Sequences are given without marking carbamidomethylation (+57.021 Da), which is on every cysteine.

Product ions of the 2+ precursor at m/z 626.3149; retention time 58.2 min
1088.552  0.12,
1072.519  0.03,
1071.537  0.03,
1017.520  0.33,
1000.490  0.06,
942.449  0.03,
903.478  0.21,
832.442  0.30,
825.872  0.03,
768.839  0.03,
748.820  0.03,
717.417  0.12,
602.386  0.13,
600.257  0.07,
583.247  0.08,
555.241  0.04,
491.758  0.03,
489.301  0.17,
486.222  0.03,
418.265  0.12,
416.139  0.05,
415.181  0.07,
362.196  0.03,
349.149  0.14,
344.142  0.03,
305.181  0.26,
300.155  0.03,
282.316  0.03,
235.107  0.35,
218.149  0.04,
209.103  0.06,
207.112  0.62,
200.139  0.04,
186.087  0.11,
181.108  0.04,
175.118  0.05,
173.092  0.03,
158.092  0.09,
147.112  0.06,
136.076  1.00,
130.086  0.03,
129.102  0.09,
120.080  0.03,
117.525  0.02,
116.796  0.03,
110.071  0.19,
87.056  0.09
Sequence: YANADDIAISAK
Match probability: 0.99
Mods: none
Monoisotopic mass: 1250.6143 Da
Mass error: +0.8 ppm
Intensity explained: 84%
Backbone bonds with an ion: 11 of 11
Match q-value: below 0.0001
Taxon: Bacillus atrophaeus
Observed mass: 1250.615 Da
Peak assignments:
1088.552  0.12 = y11,
1072.519  0.03 = ?,
1071.537  0.03 = y11-NH3,
1017.520  0.33 = y10,
1000.490  0.06 = y10-NH3,
942.449  0.03 = ?,
903.478  0.21 = y9,
832.442  0.30 = y8,
825.872  0.03 = ?,
768.839  0.03 = ?,
748.820  0.03 = ?,
717.417  0.12 = y7,
602.386  0.13 = y6,
600.257  0.07 = ?,
583.247  0.08 = ?,
555.241  0.04 = ?,
491.758  0.03 = ?,
489.301  0.17 = y5,
486.222  0.03 = ?,
418.265  0.12 = y4,
416.139  0.05 = internal-NADD,
415.181  0.07 = internal-ADDI,
362.196  0.03 = ?,
349.149  0.14 = b3,
344.142  0.03 = internal-DDI,
305.181  0.26 = y3,
300.155  0.03 = internal-DIA,
282.316  0.03 = ?,
235.107  0.35 = b2,
218.149  0.04 = y2,
209.103  0.06 = ?,
207.112  0.62 = a2,
200.139  0.04 = y2-H2O,
186.087  0.11 = internal-AN,
181.108  0.04 = ?,
175.118  0.05 = ?,
173.092  0.03 = ?,
158.092  0.09 = internal-AN-CO,
147.112  0.06 = y1,
136.076  1.00 = imm(Y),
130.086  0.03 = y1-NH3,
129.102  0.09 = y1-H2O,
120.080  0.03 = ?,
117.525  0.02 = ?,
116.796  0.03 = ?,
110.071  0.19 = ?,
87.056  0.09 = imm(N)

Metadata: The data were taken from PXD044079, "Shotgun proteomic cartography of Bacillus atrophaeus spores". Biological source: Bacillus atrophaeus ATCC 9372. Sample details: strain: ATCC 9372; material: spores; extract: SDS-PAGE single band, trypsin digest. Cleavage enzyme: trypsin. Spectra were acquired on Q Exactive HF.